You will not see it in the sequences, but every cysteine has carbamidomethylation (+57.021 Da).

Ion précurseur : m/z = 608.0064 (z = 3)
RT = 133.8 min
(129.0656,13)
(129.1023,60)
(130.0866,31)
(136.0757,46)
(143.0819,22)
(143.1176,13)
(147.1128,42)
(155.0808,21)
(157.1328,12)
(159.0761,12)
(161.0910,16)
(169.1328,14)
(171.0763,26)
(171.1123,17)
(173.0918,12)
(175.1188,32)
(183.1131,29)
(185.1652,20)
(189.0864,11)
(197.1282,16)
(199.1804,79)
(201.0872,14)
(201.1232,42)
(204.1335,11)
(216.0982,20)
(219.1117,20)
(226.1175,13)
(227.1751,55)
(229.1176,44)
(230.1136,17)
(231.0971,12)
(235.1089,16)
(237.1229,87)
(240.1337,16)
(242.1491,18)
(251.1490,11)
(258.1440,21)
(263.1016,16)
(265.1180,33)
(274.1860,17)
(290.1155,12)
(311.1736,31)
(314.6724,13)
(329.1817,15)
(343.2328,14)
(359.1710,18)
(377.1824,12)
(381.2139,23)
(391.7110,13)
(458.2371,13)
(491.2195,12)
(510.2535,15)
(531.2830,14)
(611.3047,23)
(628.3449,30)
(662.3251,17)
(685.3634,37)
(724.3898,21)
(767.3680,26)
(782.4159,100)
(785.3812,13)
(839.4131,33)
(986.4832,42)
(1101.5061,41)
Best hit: LLIGATQLTEPGPGAEVR
Reliability: 90%
Mods: none | Theoretical neutral mass: 1820.9996 Da | Bond coverage: 7 of 17 | Taxon: Taeniopygia guttata | Measured neutral mass: 1820.997 Da | Stretches of unproven order: I3-E10, G14-E16
Annotation: 782.42 -> y8, 199.18 -> a2, 227.18 -> b2, 685.36 -> y7, 175.12 -> y1, 628.34 -> y6, 242.15 -> int IGA, 274.19 -> y2, 230.11 -> int GAT, 531.28 -> y5, 391.71 -> y8^2, 314.67 -> y6^2, 226.12 -> int PGA
Likely interfering peptide: IDFDLTEYAK (2+), giving 147.11 -> y1, 229.12 -> b2, 381.21 -> y3, 510.25 -> y4, 611.30 -> y5, 724.39 -> y6, 839.41 -> y7, 986.48 -> y8, 1101.51 -> y9

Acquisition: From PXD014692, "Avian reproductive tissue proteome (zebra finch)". Species of origin: Taeniopygia guttata. Sample conditions: run type: fraction series; extract: RIPA buffer protein extract, SDS-PAGE in-gel tryptic digest. Enzyme: trypsin. The peptide ions were fragmented by HCD; the mass spectrometer was Q Exactive.